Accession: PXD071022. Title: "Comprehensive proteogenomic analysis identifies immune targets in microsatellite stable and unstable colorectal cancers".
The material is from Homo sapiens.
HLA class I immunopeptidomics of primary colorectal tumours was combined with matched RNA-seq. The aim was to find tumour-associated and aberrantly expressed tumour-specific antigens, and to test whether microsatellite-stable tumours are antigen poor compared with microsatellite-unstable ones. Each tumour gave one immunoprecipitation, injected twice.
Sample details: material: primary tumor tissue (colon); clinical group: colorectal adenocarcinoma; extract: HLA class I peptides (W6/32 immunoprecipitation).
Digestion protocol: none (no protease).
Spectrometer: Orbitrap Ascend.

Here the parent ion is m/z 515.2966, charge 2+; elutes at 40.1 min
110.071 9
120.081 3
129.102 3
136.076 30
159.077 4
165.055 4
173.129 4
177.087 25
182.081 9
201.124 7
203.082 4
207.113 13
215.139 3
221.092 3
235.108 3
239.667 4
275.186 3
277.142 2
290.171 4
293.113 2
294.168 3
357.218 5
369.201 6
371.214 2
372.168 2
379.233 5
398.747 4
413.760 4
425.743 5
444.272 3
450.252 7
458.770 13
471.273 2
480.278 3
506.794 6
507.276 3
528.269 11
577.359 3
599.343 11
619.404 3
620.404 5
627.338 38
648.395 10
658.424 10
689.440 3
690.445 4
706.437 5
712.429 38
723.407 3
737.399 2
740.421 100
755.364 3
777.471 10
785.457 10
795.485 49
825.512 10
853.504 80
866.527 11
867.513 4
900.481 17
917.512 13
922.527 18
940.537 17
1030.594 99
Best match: YAHRVILSA (prob. 0.99)
Mods: none
Calculated mass: 1028.5767 Da
Matched intensity: 63%
Bond coverage: 8 of 8
Protein's organism: Homo sapiens
Explained peaks:
110.071 9 immonium H
120.081 3 none
129.102 3 none
136.076 30 immonium Y
159.077 4 y2-H2O+
165.055 4 none
173.129 4 internal-LS-CO
177.087 25 y2+
182.081 9 none
201.124 7 internal-LS
203.082 4 none
207.113 13 a2+
215.139 3 none
221.092 3 none
235.108 3 b2+
239.667 4 none
275.186 3 none
277.142 2 none
290.171 4 y3+
293.113 2 none
294.168 3 internal-HR
357.218 5 none
369.201 6 none
371.214 2 none
372.168 2 b3+
379.233 5 none
398.747 4 none
413.760 4 none
425.743 5 none
444.272 3 none
450.252 7 none
458.770 13 none
471.273 2 none
480.278 3 none
506.794 6 none
507.276 3 none
528.269 11 b4+
577.359 3 none
599.343 11 a5+
619.404 3 none
620.404 5 none
627.338 38 b5+
648.395 10 none
658.424 10 y6+
689.440 3 none
690.445 4 none
706.437 5 none
712.429 38 a6+
723.407 3 none
737.399 2 none
740.421 100 b6+
755.364 3 none
777.471 10 y7-H2O+
785.457 10 none
795.485 49 y7+
825.512 10 a7+
853.504 80 b7+
866.527 11 y8+
867.513 4 none
900.481 17 none
917.512 13 none
922.527 18 b8-H2O+
940.537 17 b8+
1030.594 99 none